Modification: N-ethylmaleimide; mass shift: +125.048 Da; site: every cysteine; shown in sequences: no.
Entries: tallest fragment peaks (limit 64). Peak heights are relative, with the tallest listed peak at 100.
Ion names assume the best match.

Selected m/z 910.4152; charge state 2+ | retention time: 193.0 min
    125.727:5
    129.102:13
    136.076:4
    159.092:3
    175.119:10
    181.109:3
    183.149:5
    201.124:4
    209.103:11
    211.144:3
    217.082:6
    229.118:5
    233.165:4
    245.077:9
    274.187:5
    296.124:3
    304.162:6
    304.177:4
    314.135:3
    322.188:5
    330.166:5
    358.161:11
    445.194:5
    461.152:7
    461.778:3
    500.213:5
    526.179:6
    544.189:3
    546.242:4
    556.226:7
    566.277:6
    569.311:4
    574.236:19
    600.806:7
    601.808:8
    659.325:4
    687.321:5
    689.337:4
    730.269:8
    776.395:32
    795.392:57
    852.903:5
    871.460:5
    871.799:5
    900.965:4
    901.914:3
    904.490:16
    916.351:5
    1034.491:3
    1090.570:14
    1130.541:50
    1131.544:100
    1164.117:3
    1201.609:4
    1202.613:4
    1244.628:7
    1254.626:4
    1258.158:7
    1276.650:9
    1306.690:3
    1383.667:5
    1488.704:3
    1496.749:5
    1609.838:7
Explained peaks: 159.092: imm(W), 175.119: y1, 296.124: internal PSE-H2O, 304.162: y2, 314.135: internal PSE, 358.161: internal VEE, 500.213: internal PSEW, 526.179: b5-H2O, 544.189: b5, 730.269: b6, 776.395: y6, 795.392: y12++, 852.903: y13++, 901.914: precursor-NH3++, 904.490: y7, 916.351: b7, 1090.570: y8, 1276.650: y9
Rank 1: DDPSEWWKPFVEER (99%)
Molecular formula: C84H114N20O26
Matched intensity: 33%
Protein match: Transcriptional regulator ATRX homolog (XNP, Q9GQN5)
Protein positions: 876-889
Organism: Drosophila melanogaster
Precursor neutral mass: 1818.816 Da
Probably co-isolated: TDIDEIPGALCGFQGR, 2+, precursor 908.93. Ions: 217.082: b2, 330.166: b3, 445.194: b4, 574.236: b5, 687.321: b6, 1130.541: y10

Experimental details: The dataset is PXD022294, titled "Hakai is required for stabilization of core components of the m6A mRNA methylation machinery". Biological source: Drosophila melanogaster. Recorded for this sample: strain: S2R+; material: cells; genotype: control knockdown (lacZ dsRNA). Digestion of the proteins employed trypsin. Instrument = Q Exactive Plus; fragmentation = HCD.